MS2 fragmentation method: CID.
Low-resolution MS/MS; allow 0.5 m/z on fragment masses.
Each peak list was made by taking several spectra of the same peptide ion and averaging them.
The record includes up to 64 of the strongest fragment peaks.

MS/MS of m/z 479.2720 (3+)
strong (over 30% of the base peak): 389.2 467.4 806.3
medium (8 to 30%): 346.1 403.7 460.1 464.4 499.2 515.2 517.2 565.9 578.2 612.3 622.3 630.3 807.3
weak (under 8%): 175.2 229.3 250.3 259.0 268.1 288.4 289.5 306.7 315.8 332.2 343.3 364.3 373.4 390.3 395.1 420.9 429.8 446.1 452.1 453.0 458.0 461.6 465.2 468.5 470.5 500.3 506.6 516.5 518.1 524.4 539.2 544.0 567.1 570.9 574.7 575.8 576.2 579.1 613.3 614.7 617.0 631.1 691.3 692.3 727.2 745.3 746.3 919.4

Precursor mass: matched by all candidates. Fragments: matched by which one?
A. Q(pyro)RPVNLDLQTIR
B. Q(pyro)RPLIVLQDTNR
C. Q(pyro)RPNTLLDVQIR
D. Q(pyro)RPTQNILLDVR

Answer: A, Q(pyro)RPVNLDLQTIR. The b and y ions that match come to 22 for A, 9 for B, 11 for C and 7 for D.

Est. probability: 0.99
Peak assignments:
268.1  b(2)
346.1  b(6)(2+)
389.2  y(3)
390.3  y(3) isotope
403.7  b(7)(2+)
460.1  b(8)(2+)
499.2  y(4)-18
500.3  y(4)-18 isotope
515.2  b(9)-18(2+)
517.2  y(4)
518.1  y(4) isotope
524.4  b(9)(2+)
565.9  b(10)-18(2+)
574.7  b(10)(2+)
578.2  b(5)
579.1  b(5) isotope
612.3  y(5)-18
622.3  b(11)-18(2+)
630.3  y(5)
691.3  b(6)
692.3  b(6) isotope
745.3  y(6)
746.3  y(6) isotope
806.3  b(7)
807.3  b(7) isotope
919.4  b(8)